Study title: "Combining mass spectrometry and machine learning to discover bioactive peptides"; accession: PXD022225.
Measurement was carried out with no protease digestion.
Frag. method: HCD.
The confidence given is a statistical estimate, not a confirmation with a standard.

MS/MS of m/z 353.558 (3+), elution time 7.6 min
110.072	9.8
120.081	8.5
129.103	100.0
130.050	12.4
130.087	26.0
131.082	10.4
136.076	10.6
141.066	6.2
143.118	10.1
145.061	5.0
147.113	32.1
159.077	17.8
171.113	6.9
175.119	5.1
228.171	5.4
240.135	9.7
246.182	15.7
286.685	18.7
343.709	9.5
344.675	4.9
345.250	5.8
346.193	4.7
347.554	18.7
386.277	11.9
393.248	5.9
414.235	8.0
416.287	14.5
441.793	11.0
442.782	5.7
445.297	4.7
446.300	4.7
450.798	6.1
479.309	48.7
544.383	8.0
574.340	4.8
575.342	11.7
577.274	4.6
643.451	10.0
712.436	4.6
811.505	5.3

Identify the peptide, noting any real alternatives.
TGEKVKAVVK
Confidence in the match: very high
Close rivals: none

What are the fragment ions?
147.113  y1
246.182  y2
345.250  y3
416.287  y4
544.383  y5
643.451  y6
386.277  y7++
450.798  y8++
479.309  y9++
159.077  b2
129.103  y1-H2O
130.087  y1-NH3
228.171  y2-H2O
441.793  y8-H2O++
141.066  b2-H2O
131.082  a2
347.554  prec-H2O+++
143.118  internal AV-CO
171.113  internal AV
414.235  internal GEKV

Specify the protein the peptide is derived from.
Fatty acid-binding protein, liver (Fabp1, P12710), residues 75 to 84.

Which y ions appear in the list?
y1, y2, y3, y4, y5, y6, y7, y8 and y9.

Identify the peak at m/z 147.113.
The ion y1 accounts for m/z 147.113: the last residue (K), charge 1+.